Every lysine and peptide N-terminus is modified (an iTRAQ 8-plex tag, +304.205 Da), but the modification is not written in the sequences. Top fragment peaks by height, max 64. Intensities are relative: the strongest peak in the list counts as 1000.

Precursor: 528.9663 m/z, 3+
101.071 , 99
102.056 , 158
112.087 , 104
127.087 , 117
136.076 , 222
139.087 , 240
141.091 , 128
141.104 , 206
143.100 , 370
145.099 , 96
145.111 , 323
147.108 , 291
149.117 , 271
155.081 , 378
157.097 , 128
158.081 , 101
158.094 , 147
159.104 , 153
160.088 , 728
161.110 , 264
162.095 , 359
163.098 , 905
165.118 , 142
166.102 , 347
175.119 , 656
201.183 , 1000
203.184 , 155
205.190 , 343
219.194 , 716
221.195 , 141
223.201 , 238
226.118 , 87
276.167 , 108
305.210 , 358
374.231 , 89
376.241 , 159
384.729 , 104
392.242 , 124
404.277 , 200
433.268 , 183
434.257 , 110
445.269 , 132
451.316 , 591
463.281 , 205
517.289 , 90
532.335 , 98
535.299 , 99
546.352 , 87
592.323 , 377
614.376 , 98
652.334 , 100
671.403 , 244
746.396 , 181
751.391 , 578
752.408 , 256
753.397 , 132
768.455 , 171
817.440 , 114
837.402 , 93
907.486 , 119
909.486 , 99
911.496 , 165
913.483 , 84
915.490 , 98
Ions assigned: y1 +K 451.32 | y2 +Y 614.38 | y3 +G 671.40 | y4 +P 768.46 | y4²⁺ 384.73 | b1 +S 392.24 | b2 +A 463.28 | b3 +E 592.32 | b5 +PG 746.40 | b6 +A 817.44 | b2-H2O 445.27 | E immonium 102.06 | Y immonium 136.08 | whole tag 305.21
Call: SAEPGAPGYK - very high
Calculated monoisotopic mass: 1583.8769 Da | Mass error: +0.1 ppm | Intensity explained: 20% | Bond coverage: 8 of 9 | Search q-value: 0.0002 | Order not fixed by the main ion series: P4-G5

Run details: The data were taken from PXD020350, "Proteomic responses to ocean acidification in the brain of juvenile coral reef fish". Organism(s): Acanthochromis polyacanthus. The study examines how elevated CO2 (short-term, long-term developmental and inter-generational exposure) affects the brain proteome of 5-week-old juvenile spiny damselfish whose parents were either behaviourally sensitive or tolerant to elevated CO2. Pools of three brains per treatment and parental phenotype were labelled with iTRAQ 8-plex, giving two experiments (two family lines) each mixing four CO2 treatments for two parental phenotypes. Conditions of this sample: material: whole brain; time: juvenile, 5 weeks old; extract: protein, tryptic peptides, SCX fractionated; mixed channels: control and elevated CO2 (short-term, long-term, inter-generational) for sensitive and tolerant parental phenotypes. Digested with trypsin. MS instrument: Q Exactive HF.